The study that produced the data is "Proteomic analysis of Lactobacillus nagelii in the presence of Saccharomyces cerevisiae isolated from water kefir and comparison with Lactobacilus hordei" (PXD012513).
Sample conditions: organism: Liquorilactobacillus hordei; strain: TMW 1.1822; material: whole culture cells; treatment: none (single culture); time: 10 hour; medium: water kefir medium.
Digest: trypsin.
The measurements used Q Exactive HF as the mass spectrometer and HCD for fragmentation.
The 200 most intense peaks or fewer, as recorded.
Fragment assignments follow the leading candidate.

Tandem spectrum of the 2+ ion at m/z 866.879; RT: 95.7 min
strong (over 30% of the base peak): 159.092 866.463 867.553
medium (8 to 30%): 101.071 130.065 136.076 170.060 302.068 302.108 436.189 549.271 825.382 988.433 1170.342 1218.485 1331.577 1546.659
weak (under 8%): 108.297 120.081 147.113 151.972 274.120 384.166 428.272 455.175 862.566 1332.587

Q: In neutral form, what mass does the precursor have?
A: Computed: 1731.743 Da. Method: (m/z − 1.00728) × 2.

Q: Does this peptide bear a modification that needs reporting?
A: Yes, it is modified: carbamidomethylation on C11.

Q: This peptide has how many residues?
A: The peptide has 13 residues.

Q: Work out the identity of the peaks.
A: y1 +K = 147.113, y3 +C(cam)E = 436.189, y4 +L = 549.271, y6 +FE = 825.382, y7 +Y = 988.433, y9 +DD = 1218.485, y10 +L = 1331.577, y12 +SQ = 1546.659, b2 +WS = 274.120, b3-H2O = 384.166, Imm-Q = 101.071, Imm-F = 120.081, Imm-Y = 136.076, Imm-W = 159.092, y10 13C = 1332.587

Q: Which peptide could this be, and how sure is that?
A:
  WSQLDDYFELC(cam)EK: 99%

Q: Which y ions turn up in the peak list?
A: y1, y3, y4, y6, y7, y9, y10 and y12.

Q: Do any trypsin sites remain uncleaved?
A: No missed cleavages.